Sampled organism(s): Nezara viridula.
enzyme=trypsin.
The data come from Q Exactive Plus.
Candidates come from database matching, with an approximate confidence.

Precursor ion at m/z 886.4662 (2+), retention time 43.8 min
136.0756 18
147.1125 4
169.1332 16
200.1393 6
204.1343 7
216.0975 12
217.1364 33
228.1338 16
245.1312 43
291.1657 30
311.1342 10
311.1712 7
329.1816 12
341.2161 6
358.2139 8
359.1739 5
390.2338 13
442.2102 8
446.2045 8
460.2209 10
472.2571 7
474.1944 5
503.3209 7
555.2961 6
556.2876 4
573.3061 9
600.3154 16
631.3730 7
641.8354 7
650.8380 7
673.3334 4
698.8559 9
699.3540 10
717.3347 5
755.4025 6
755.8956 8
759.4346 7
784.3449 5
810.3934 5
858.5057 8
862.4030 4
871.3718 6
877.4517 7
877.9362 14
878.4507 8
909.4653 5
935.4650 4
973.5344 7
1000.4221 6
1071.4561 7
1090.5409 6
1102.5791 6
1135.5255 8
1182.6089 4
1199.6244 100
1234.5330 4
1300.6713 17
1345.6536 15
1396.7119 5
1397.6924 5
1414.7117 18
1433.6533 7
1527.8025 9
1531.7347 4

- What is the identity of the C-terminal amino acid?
  K (lysine).

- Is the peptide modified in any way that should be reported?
  Negative.

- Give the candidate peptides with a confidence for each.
  IMLNTPEDVQQLVSGK
Estimated confidence: 99%

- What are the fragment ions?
  147.1125 (y1); 200.1393 (int(LN-CO)); 204.1343 (y2); 216.0975 (int(NT)); 217.1364 (a2); 228.1338 (int(LN)); 245.1312 (b2); 291.1657 (y3); 311.1712 (int(LNT-H2O)); 329.1816 (int(LNT)); 341.2161 (int(QLV)); 358.2139 (b3); 359.1739 (int(MLN)); 390.2338 (y4); 460.2209 (int(MLNT)); 472.2571 (b4); 503.3209 (y5); 555.2961 (b5-H2O); 573.3061 (b5); 600.3154 (y11++); 631.3730 (y6); 641.8354 (y12-H2O++); 650.8380 (y12++); 698.8559 (y13-H2O++); 699.3540 (y13-NH3++); 755.4025 (y14-H2O++); 755.8956 (y14-NH3++); 759.4346 (y7); 858.5057 (y8); 877.4517 (precursor-H2O++); 973.5344 (y9); 1102.5791 (y10); 1182.6089 (y11-NH3); 1199.6244 (y11); 1300.6713 (y12); 1396.7119 (y13-H2O); 1397.6924 (y13-NH3); 1414.7117 (y13); 1527.8025 (y14)